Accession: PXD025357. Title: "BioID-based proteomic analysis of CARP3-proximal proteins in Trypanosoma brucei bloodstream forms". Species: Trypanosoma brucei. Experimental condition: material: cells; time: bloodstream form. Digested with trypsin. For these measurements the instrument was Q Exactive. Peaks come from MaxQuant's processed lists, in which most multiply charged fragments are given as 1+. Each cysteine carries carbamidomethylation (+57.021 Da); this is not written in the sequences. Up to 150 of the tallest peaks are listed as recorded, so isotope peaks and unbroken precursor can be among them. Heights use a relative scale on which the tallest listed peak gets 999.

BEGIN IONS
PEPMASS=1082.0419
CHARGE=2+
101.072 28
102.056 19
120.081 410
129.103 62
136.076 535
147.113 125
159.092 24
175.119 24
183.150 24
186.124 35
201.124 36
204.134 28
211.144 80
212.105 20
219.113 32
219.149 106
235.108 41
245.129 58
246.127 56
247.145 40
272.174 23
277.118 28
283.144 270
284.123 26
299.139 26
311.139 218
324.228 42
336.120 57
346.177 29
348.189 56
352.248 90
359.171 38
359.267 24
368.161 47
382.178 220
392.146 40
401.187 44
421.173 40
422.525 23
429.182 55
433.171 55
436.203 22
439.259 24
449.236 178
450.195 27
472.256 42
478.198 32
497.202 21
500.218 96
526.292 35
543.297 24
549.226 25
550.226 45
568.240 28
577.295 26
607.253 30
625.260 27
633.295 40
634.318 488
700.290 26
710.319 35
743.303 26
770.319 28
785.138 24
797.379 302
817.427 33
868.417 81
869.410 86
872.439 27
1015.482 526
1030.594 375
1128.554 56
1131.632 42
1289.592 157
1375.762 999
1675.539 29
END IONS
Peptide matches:
1. FYAADGYPFTPFNIAEVLK - 0.99
Theoretical neutral mass: 2162.0724 Da
Explained intensity: 52%
Bonds covered: 9 of 18
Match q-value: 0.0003
Organism: Trypanosoma brucei
Precursor neutral mass: 2162.069 Da
Order not fixed by the main ion series: F1-Y2, A4-D5, P8-F9, P11-E16, V17-L18
Peak annotations:
- E immonium, 102.056
- F immonium, 120.081
- y1-H2O, 129.103
- Y immonium, 136.076
- y1, 147.113
- internal YA, 235.108
- internal PF, 245.129
- a2, 283.144
- b2, 311.139
- internal DGY, 336.120
- internal PFT, 346.177
- internal PFN, 359.171
- y3, 359.267
- b3, 382.178
- internal YAAD, 421.173
- internal DGYP, 433.171
- internal PFNI, 472.256
- b5-H2O, 550.226
- b5, 568.240
- b6-H2O, 607.253
- b6, 625.260
- b7-H2O, 770.319
- y9, 1030.594
- y10, 1131.632
- y12, 1375.762